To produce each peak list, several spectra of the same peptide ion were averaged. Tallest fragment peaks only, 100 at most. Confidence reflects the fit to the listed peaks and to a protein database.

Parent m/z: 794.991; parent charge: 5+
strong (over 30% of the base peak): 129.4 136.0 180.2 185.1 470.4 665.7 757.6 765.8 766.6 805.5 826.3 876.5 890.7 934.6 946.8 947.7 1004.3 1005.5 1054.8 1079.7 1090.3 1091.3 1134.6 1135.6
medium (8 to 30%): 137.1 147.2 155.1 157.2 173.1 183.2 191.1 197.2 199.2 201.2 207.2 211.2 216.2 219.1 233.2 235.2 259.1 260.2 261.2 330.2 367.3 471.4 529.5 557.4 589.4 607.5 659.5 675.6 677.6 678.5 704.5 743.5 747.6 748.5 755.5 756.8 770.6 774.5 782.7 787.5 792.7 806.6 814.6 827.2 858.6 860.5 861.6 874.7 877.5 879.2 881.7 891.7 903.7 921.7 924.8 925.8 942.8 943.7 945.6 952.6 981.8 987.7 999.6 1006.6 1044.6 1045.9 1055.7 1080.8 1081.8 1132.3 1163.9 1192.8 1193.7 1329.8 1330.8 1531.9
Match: KPTTEFTAEEYSFLM[Oxidation]ATNLESAYHLC[Carbamidomethyl]Q[Deamidated]IAHPLLK, 65%; KPTTEFTAEEYSFLM[Oxidation]ATN[Deamidated]LESAYHLC[Carbamidomethyl]QIAHPLLK, 35%
Peak annotations for the first candidate: 136.0 imm Y, 147.2 y1, 260.2 y2, 470.4 y4, 471.4 y4+i, 557.4 b5, 589.4 y5-H2O, 607.5 y5, 678.5 y6, 704.5 b6, 747.6 y12^2, 766.6 b13^2, 787.5 b7-H2O, 805.5 b7, 806.6 b7+i, 876.5 b8, 877.5 b8+i, 946.8 y24^3, 1005.5 b9, 1006.6 b9+i, 1090.3 y28^3 or y19^2, 1134.6 b10, 1135.6 b10+i, 1193.7 y10, 1330.8 y11, 1531.9 b13

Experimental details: Organism: Zea mays. MS/MS fragmentation: HCD. MS2 resolution: low (0.5 m/z tolerance).